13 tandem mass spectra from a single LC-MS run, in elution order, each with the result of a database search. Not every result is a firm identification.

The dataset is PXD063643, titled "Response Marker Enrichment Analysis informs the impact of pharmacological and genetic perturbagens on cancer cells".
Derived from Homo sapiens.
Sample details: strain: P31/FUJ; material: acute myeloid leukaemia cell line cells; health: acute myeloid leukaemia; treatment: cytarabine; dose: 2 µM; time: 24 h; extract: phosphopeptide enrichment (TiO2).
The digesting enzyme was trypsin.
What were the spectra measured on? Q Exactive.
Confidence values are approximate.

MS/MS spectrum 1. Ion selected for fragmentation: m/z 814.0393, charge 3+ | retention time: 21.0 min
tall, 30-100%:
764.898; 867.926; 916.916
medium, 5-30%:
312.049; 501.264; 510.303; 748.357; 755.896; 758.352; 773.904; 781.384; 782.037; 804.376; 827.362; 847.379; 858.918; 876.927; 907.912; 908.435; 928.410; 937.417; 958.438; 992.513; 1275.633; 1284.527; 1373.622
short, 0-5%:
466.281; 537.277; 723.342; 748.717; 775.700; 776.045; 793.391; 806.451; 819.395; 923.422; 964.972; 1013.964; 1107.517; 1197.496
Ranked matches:
- VKAQT[+79.9663]PPGPSLSGSKS[+79.9663]PC[+57.0215]PQEK [0.85]
Mods: phosphorylation on T5, phosphorylation on S16 and carbamidomethylation on C18; Precursor mass error: +2.2 ppm; Backbone bonds with an ion: 5 of 21; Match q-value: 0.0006; Species: Homo sapiens; Observed mass: 2439.096 Da
Marked peaks: y17-H3PO4++ 867.93 | y17++ 916.92 | y6+ 758.35 | b5-H3PO4+ 510.30 | y4+ 501.26 | parent-H3PO4+++ 781.38 | y18-H3PO4++ 958.44 | y17-H2O++ 907.91 | y11+ 1284.53 | y16-H3PO4++ 819.40 | y10+ 1197.50

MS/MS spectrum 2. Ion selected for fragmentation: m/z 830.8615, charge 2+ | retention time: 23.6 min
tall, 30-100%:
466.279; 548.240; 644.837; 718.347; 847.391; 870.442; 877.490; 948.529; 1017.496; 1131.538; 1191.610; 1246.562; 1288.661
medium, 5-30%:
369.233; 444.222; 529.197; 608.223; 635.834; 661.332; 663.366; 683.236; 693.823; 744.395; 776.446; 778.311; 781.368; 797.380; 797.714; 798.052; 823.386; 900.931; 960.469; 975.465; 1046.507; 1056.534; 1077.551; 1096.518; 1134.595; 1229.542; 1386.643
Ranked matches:
- GGC[+57.0215]PGGEATLS[+79.9663]QPPPR [0.95]
Mods: carbamidomethylation on C3 and phosphorylation on S11; Precursor mass error: +0.5 ppm; Backbone bonds with an ion: 4 of 15; Species: Homo sapiens; Observed mass: 1659.708 Da
Marked peaks: y13-H3PO4+ 1288.66 | y13-H3PO4++ 644.84 | y4+ 466.28 | y9-H3PO4+ 948.53 | y8-H3PO4+ 877.49 | y12-H3PO4+ 1191.61 | y11-H3PO4+ 1134.60 | y13++ 693.82 | y7-H3PO4+ 776.45 | y6-H3PO4+ 663.37 | y13+ 1386.64 | y8+ 975.47 | y9+ 1046.51

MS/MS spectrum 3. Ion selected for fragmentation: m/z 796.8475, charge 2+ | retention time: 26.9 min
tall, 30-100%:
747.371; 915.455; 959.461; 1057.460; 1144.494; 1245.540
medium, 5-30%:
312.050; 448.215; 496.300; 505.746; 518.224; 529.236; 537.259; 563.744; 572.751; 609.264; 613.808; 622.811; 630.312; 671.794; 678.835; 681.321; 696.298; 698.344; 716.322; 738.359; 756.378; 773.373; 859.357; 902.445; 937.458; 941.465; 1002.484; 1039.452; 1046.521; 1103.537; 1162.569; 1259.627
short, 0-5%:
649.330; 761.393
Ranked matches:
- YSPTSPTYSPTS[+79.9663]PK [0.85]
- YSPTSPTYSPT[+79.9663]SPK [0.10]
Mods: phosphorylation on S12; Precursor mass error: -0.2 ppm; Backbone bonds with an ion: 7 of 13; Species: Homo sapiens; Observed mass: 1591.680 Da
Marked peaks for the leading candidate: y9+ 1057.46 | y10+ 1144.49 | y11+ 1245.54 | y6+ 696.30 | y9-H2O+ 1039.45 | y5+ 609.26 | y12++ 671.79 | y9++ 529.24 | y7+ 859.36 | b7-H2O+ 716.32 | y10-H2O++ 563.74 | y10-H3PO4+ 1046.52 | b5-H2O+ 518.22 | y12-H3PO4++ 622.81 | y10++ 572.75

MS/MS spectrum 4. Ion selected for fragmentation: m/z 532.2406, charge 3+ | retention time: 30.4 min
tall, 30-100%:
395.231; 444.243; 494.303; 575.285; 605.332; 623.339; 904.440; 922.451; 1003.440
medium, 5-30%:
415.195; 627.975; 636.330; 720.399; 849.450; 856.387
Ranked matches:
- KTVDMES[+79.9663]TEVFTK [0.90]
Mods: phosphorylation on S7; Precursor mass error: +0.1 ppm; Backbone bonds with an ion: 5 of 12; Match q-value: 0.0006; Species: Bos taurus; Observed mass: 1593.700 Da
Marked peaks: y3+ 395.23 | y4+ 494.30 | y5+ 623.34 | y8-H3PO4+ 922.45 | b4+ 444.24 | b9-H3PO4+ 1003.44 | b5+ 575.29 | y5-H2O+ 605.33

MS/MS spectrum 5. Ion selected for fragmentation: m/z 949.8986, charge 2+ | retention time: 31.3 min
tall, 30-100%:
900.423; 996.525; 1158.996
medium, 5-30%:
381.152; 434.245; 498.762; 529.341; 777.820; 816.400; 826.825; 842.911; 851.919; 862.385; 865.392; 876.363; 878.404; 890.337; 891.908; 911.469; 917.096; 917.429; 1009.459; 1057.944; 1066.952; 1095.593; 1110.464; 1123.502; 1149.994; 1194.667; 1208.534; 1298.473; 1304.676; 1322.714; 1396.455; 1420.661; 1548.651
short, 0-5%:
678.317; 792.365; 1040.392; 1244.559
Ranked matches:
- SHSS[+79.9663]PSLNPDTS[+79.9663]PITAK [0.30]
- S[+79.9663]HSSPSLNPDTS[+79.9663]PITAK [0.30]
- SHSS[+79.9663]PSLNPDT[+79.9663]SPITAK [0.10]
- S[+79.9663]HSSPSLNPDT[+79.9663]SPITAK [0.05]
Observed mass: 1897.783 Da
Marked peaks for the leading candidate: y13-H3PO4+ 1322.71 | y9+ 1009.46 | b8+ 890.34 | y13+ 1420.66 | y5+ 529.34 | y10+ 1123.50 | b4-H3PO4+ 381.15 | y9-H3PO4+ 911.47 | b7-H3PO4+ 678.32 | b8-H3PO4+ 792.37

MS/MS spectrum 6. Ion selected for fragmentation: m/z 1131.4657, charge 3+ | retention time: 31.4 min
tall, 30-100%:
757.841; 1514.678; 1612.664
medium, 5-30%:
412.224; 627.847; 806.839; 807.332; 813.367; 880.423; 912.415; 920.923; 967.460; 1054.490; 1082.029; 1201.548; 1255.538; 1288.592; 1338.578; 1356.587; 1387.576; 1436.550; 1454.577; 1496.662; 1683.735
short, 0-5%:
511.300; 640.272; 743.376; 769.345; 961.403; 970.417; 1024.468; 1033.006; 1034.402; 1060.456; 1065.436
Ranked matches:
- TNSDS[+79.9663]ALHQSTMTPTQPESFSSGS[+79.9663]QDVHQK [0.20]
- TNS[+79.9663]DSALHQSTMTPTQPESFSSGS[+79.9663]QDVHQK [0.15]
- T[+79.9663]NSDSALHQSTMTPTQPESFSSGS[+79.9663]QDVHQK [0.15]
- TNSDS[+79.9663]ALHQSTMTPTQPESFSS[+79.9663]GSQDVHQK [0.10]
Observed mass: 3391.375 Da
Marked peaks for the leading candidate: y14-H3PO4+ 1514.68 | y14-H3PO4++ 757.84 | y14+ 1612.66 | b13-H2O+ 1436.55 | y10-H3PO4+ 1054.49 | b13-H3PO4+ 1356.59 | y12-H3PO4+ 1288.59 | y17-H3PO4++ 920.92 | y9-H3PO4+ 967.46 | y3+ 412.22 | y14++ 806.84 | y8-H3PO4+ 880.42 | b12-H3PO4+ 1255.54 | y27-H3PO4++ 1496.66 | b13+ 1454.58 | y11-H3PO4+ 1201.55 | y4+ 511.30 | b9+ 1034.40 | y9+ 1065.44 | y17-NH3++ 961.40

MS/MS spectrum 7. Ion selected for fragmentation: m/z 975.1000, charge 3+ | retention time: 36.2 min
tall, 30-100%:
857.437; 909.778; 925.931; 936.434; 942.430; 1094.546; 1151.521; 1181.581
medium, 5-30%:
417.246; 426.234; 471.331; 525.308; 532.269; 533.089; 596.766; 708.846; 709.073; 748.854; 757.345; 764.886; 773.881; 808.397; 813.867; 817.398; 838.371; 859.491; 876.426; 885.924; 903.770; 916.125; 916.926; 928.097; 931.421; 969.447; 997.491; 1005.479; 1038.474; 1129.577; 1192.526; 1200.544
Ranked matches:
- TPNLVKHS[+79.9663]PSEDKMSPAS[+79.9663]PIDDIER [0.80]
- TPNLVKHSPS[+79.9663]EDKMSPAS[+79.9663]PIDDIER [0.10]
Species: Homo sapiens; Observed mass: 2922.278 Da
Marked peaks for the leading candidate: y7+ 857.44 | y10-H3PO4+ 1094.55 | y11-H3PO4+ 1181.58 | y10+ 1192.53 | y4+ 532.27 | b15-H3PO4++ 817.40 | y10++ 596.77 | b8-H3PO4+ 859.49 | y3+ 417.25 | b5+ 525.31 | b4+ 426.23 | y21-H3PO4++ 1200.54 | b14-H3PO4++ 773.88 | b13++ 757.35 | y9-H3PO4+ 997.49 | b14-H2O++ 813.87

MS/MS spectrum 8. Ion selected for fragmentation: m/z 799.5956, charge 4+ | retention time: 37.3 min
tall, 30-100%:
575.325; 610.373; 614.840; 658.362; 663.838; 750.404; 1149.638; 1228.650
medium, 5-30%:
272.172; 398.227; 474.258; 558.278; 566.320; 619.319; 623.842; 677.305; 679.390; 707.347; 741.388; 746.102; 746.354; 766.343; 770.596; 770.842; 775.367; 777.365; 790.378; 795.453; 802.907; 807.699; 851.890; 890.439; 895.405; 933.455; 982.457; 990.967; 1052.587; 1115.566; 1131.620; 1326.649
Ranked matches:
- EQHNVS[+79.9663]PRDSAEGNDS[+79.9663]YPSGIHLELQR [0.25]
- EQHNVS[+79.9663]PRDS[+79.9663]AEGNDSYPSGIHLELQR [0.25]
Observed mass: 3194.353 Da
Marked peaks for the leading candidate: y10+ 1149.64 | y10++ 575.33 | y6+ 795.45 | y10-H2O+ 1131.62 | y6++ 398.23 | y9+ 1052.59 | b6-H3PO4+ 677.31 | y21+++ 807.70 | y10-H2O++ 566.32

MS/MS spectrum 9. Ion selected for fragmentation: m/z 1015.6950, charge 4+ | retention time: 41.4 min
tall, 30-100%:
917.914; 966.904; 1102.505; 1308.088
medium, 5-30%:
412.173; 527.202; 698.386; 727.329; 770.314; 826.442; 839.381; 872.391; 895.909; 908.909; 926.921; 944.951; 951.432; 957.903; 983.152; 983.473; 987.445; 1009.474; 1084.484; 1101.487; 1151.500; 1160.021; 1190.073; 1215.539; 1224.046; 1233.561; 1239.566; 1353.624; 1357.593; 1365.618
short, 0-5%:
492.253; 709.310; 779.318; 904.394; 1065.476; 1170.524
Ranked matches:
- FVPAENDSILM[+15.9949]NPAQDGEVQLS[+79.9663]QNDDKTKGDDTDTR [0.45]
- FVPAENDSILM[+15.9949]NPAQDGEVQLSQNDDKT[+79.9663]KGDDTDTR [0.30]
- FVPAENDSILM[+15.9949]NPAQDGEVQLSQNDDKTKGDDT[+79.9663]DTR [0.05]
- FVPAENDSILM[+15.9949]NPAQDGEVQLSQNDDKTKGDDTDT[+79.9663]R [0.05]
Species: Homo sapiens; Observed mass: 4058.751 Da
Marked peaks for the leading candidate: y20-H3PO4++ 1102.51 | y24-H3PO4++ 1308.09 | y21-H3PO4++ 1160.02 | y20++ 1151.50 | y18-H3PO4++ 1009.47 | y16-H3PO4++ 895.91 | y15-H3PO4++ 839.38 | y22-H3PO4++ 1224.05 | b11+ 1233.56 | y7+ 779.32

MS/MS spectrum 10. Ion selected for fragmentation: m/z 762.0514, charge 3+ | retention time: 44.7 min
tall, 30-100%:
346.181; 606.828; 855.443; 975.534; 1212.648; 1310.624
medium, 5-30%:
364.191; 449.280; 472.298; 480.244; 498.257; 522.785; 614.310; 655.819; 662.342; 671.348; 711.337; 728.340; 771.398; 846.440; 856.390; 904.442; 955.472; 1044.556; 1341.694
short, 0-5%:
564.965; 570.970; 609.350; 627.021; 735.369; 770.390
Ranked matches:
- LSYLPATVEPAS[+79.9663]PTPAHSLPR [0.90]
Mods: phosphorylation on S12; Precursor mass error: +1.0 ppm; Backbone bonds with an ion: 5 of 20; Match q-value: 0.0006; Species: Homo sapiens; Observed mass: 2283.132 Da
Marked peaks: y12-H3PO4+ 1212.65 | y17-H3PO4++ 855.44 | y9+ 975.53 | y12+ 1310.62 | b3-H2O+ 346.18 | y12-H3PO4++ 606.83 | y10-H3PO4++ 522.79 | y13-H3PO4+ 1341.69 | b3+ 364.19 | y12++ 655.82 | internal-PATVE 498.26 | y17++ 904.44 | y15-H3PO4++ 771.40 | y13-H2O++ 711.34 | y13-H3PO4++ 671.35 | y10-H3PO4+ 1044.56 | y5+ 609.35

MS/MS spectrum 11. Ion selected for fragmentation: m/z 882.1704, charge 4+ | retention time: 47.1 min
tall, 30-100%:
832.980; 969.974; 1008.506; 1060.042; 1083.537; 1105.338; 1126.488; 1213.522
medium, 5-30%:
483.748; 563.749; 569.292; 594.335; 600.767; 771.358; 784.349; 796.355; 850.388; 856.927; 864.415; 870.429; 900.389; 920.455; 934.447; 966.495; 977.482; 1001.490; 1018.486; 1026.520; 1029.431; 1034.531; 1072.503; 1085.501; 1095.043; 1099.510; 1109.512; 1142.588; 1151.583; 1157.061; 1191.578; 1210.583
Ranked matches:
- LVDVS[+79.9663]PDRGSPPSRVPQALNFSPEESDSTFSK [0.50]
- LVDVSPDRGS[+79.9663]PPSRVPQALNFSPEESDSTFSK [0.35]
Species: Homo sapiens; Observed mass: 3524.652 Da
Marked peaks for the leading candidate: y10+ 1126.49 | b20++ 1083.54 | b10-H3PO4+ 1008.51 | b18++ 969.97 | y11+ 1213.52 | y10++ 563.75 | b20-H3PO4++ 1034.53 | b19++ 1026.52 | y22++ 1210.58 | y8+ 900.39 | b22-H2O++ 1191.58 | y9+ 1029.43 | y7+ 771.36 | b16++ 870.43 | b22-H3PO4++ 1151.58 | b17++ 934.45 | y5+ 569.29 | b21++ 1157.06

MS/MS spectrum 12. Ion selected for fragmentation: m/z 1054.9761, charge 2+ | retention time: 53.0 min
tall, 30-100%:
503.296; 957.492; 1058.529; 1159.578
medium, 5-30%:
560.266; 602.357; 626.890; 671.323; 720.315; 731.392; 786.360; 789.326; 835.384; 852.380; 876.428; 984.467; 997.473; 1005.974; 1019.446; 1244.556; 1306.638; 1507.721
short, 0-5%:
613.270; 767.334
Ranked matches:
- SFS[+79.9663]LSSNFTTPEEVPTGTK [0.35]
- S[+79.9663]FSLSSNFTTPEEVPTGTK [0.30]
- SFSLS[+79.9663]SNFTTPEEVPTGTK [0.25]
Species: Homo sapiens; Observed mass: 2107.938 Da
Marked peaks for the leading candidate: y9+ 957.49 | y11+ 1159.58 | y10+ 1058.53 | y14+ 1507.72 | y12+ 1306.64 | parent-H3PO4++ 1005.97 | y6+ 602.36 | b8-H3PO4+ 852.38 | y7+ 731.39

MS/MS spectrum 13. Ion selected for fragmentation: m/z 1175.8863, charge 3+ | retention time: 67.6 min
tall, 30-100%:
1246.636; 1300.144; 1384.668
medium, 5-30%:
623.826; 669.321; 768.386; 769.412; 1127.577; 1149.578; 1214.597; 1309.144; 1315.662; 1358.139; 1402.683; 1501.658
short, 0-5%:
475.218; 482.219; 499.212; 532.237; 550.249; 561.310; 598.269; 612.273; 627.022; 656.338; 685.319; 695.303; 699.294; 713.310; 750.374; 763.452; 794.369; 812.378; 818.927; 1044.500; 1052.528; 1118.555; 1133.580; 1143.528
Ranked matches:
- SYIEGYVPSQADVAVFEAVSS[+79.9663]PPPADLC[+57.0215]HALR [0.85]
Mods: phosphorylation on S21 and carbamidomethylation on C28; Precursor mass error: +1.3 ppm; Backbone bonds with an ion: 8 of 31; Species: Homo sapiens; Observed mass: 3524.637 Da
Marked peaks: y11+ 1246.64 | y6+ 769.41 | y10+ 1149.58 | y13-H3PO4+ 1402.68 | y12-H3PO4+ 1315.66 | y11++ 623.83 | internal-PSQAD 499.21 | b6-H2O+ 695.30 | y9+ 1052.53 | b5-H2O+ 532.24 | b7-H2O+ 794.37 | b6+ 713.31 | b7+ 812.38 | b5+ 550.25 | b4-H2O+ 475.22 | a6+ 685.32 | internal-LC[+57.0215]HA 482.22 | y5+ 656.34